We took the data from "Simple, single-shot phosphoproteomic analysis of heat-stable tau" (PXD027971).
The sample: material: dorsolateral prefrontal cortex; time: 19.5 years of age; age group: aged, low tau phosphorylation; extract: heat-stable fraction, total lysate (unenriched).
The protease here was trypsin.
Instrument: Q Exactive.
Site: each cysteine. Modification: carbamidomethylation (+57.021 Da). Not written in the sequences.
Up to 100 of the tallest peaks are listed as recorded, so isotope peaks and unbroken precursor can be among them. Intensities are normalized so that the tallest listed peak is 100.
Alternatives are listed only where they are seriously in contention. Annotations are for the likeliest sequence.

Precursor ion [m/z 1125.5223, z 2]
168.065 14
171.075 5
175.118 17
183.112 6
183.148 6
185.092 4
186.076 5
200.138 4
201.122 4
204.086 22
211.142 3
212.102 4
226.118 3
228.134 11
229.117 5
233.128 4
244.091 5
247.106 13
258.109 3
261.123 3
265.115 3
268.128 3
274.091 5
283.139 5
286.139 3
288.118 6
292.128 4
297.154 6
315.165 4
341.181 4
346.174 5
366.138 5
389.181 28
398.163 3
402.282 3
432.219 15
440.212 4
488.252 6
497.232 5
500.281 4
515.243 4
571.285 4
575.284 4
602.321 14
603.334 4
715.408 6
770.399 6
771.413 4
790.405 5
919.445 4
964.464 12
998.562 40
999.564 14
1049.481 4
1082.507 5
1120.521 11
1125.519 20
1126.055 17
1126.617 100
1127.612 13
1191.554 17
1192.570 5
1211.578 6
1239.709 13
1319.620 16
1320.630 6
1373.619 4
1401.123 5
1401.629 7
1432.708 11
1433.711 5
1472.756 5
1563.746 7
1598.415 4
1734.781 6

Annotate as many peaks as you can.
y1 +R at 175.12, y8 at 1049.48, y9 +A at 1120.52, y10 +A at 1191.55, y11 +Q at 1319.62, y12 +I at 1432.71, y13 +M at 1563.75, b2 +NL at 228.13, b3 +S at 315.17, b3-18 at 297.15, a2 at 200.14, precursor^2 at 1125.52, internal AAD at 258.11, internal EMK at 389.18, y11 M+1 at 1320.63, y12 M+1 at 1433.71

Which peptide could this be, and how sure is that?
1. NLSNEEMIQAADELEEMKR - secure, 99%